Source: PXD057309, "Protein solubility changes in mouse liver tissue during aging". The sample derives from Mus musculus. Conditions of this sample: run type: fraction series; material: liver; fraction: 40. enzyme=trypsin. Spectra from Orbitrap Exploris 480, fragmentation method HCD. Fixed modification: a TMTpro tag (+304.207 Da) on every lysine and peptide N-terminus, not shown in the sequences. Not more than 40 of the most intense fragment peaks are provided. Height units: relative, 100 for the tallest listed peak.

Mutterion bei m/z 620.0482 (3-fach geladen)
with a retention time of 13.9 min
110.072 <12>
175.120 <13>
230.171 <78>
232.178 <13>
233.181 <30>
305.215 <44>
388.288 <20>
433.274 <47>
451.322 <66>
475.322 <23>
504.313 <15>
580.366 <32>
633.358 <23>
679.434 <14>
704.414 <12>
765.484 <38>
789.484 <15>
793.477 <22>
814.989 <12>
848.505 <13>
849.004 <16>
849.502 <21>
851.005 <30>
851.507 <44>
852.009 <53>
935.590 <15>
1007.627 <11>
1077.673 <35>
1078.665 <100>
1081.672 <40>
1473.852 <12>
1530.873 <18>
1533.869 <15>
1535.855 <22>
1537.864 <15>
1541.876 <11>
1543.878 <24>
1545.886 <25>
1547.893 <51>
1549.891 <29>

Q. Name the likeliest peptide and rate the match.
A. QAEKNVEK (confidence 0.99)

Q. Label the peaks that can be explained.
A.
* 305.215 = intact tag
* 433.274 = b1
* 451.322 = y1
* 504.313 = b2
* 580.366 = y2
* 633.358 = b3
* 679.434 = y3
* 704.414 = b7^2
* 793.477 = y4

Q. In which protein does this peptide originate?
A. Large ribosomal subunit protein uL13 (Rpl13a, P19253), residues 180 to 187 (shared; other genes: 1).

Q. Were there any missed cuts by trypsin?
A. 1 left uncut: after K4.